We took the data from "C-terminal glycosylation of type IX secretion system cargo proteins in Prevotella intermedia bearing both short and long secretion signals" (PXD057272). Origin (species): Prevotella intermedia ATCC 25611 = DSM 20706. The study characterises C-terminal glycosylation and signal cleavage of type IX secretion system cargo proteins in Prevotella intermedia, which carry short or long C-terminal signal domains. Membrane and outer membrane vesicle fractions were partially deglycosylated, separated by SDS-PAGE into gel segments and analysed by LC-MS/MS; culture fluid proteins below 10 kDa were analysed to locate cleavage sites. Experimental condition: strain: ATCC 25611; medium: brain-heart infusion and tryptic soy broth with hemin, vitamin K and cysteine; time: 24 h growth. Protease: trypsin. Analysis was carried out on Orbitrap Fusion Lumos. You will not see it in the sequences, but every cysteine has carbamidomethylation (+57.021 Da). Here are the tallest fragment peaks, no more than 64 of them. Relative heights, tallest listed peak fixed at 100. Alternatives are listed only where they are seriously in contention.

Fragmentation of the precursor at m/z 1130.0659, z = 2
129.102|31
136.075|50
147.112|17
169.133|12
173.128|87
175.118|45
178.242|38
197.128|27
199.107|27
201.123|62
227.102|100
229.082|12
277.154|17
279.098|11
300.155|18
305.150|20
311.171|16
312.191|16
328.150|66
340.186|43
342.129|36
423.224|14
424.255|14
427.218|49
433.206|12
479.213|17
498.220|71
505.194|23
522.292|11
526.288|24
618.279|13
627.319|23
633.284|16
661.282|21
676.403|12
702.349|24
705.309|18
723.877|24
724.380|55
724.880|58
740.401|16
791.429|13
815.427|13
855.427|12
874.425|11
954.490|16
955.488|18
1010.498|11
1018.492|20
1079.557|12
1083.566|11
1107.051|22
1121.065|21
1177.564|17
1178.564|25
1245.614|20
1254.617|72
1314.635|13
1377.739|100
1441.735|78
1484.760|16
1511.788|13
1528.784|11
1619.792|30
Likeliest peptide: TVYDPEIPVNIYDLGM[Oxidation]IYK
Confidence: 0.99
Modified residues: oxidation on M16
Chemical formula: C105H159N21O32S
Calculated monoisotopic mass: 2258.1181 Da
Error: -0.4 ppm
Intensity explained: 43%
Cleavages seen: 10 of 18
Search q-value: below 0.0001
Source protein: DUF59 domain-containing protein (CLI71_00145, A0A0H5AYA1)
Order taken from the database: T1-V2, Y3-D4, P5-E6, P8-V9, N10-I11, G15-Y18
Peak annotations: 147.112 y1; 627.319 y5; 740.401 y6; 855.427 y7; 1018.492 y8; 1245.614 y10; 1441.735 y12; 201.123 b2; 479.213 b4; 705.309 b6; 129.102 y1-18; 676.403 y6-64; 791.429 y7-64; 954.490 y8-64; 1377.739 y12-64; 173.128 a2; 1121.065 precursor-18^2+; 311.171 internal-PVN; 340.186 internal-PEI; 342.129 internal-DPE; 424.255 internal-IPVN; 505.194 internal-YDPE; 702.349 internal-PVNIYD; 136.075 immonium Y; 955.488 y8-64 isotope